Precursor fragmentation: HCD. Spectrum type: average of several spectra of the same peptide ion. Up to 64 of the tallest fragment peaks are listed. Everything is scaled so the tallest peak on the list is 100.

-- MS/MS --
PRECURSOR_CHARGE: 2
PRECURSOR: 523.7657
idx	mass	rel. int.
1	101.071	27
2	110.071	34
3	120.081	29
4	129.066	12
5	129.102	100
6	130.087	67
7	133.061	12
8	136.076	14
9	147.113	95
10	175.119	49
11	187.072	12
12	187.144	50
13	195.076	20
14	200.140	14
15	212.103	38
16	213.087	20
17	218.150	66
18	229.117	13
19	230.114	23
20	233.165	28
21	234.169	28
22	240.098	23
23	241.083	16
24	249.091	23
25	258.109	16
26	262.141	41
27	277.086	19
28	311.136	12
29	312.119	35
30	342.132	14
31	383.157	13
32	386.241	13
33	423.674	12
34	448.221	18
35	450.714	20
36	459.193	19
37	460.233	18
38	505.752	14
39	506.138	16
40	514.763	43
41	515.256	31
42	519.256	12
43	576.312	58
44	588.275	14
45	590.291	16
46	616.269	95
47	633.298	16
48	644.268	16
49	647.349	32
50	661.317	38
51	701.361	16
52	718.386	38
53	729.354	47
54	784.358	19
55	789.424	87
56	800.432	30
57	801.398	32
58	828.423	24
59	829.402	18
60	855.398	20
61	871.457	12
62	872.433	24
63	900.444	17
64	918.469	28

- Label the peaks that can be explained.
  789.424,y9
576.312,y6
514.763,precursor-H2O²⁺
718.386,y8
312.119,b3-NH3
647.349,y7
515.256,precursor-NH3²⁺
918.469,y10
101.071,a1
240.098,b2-H2O
230.114,a2
258.109,b2
701.361,y8-NH3
241.083,b2-NH3
383.157,b4-NH3
311.136,b3-H2O

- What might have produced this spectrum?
    QEAAAPAPAAK plus a sodium ion in place of a proton (+21.982 Da), site not determined	confident, 99%

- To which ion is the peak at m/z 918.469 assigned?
  What appears at m/z 918.469 is y10, namely the last 10 residues (EAAAPAPAAK), charge 1+.

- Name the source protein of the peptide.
  Dihydrolipoyllysine-residue acetyltransferase component of pyruvate dehydrogenase complex (aceF, P06959), residues 292 to 302.